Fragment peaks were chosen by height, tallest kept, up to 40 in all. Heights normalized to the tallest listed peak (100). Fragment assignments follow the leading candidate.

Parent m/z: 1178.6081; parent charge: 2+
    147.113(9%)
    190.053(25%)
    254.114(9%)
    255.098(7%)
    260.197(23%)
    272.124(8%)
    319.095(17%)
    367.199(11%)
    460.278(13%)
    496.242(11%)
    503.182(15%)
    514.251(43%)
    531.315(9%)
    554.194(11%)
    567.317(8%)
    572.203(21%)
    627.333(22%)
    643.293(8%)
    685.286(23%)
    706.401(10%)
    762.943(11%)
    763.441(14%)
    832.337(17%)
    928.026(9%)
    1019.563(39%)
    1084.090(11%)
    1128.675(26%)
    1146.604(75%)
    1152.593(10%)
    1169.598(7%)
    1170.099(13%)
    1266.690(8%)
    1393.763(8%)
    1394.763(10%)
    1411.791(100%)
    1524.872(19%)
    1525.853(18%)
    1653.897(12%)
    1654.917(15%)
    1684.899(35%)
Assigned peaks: y1 (147.113); y2 (260.197); y4 (460.278); y5 (531.315); y10 (1128.675); y13 (1411.791); y13^2 (706.401); y14 (1524.872); y14^2 (762.943); y19^2 (1019.563); y20^2 (1084.090); b1 (190.053); b2 (319.095); b4 (503.182); b7 (832.337); y13-17 (1394.763); b2-64 (255.098); b5-18 (572.203); b6-18 (685.286); precursor-64^2 (1146.604); precursor-18^2 (1169.598); precursor-17^2 (1170.099); internal PSS-18 (254.114); internal PSS (272.124); internal PSSLE (514.251); internal PSSLEL (627.333); y14^2 13C (763.441)
Best candidate: (+42.01)-M(+15.99)EPSSLELPADTVQRIAAELK (very high)
Modifications: acetylation on the N-terminus and oxidation on M1 | Elemental formula: C101H170N26O36S | Backbone bonds with an ion: 10 of 20 | Source protein: Kynureninase (KYNU, Q16719) | Organism: Homo sapiens | Order not fixed by the main ion series: P3-S4, S5-E7, P9-D11, T12-I16, A18-E19

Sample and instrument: The sample under study is from Homo sapiens. Proteolysis was carried out with trypsin. The method of fragmentation was HCD.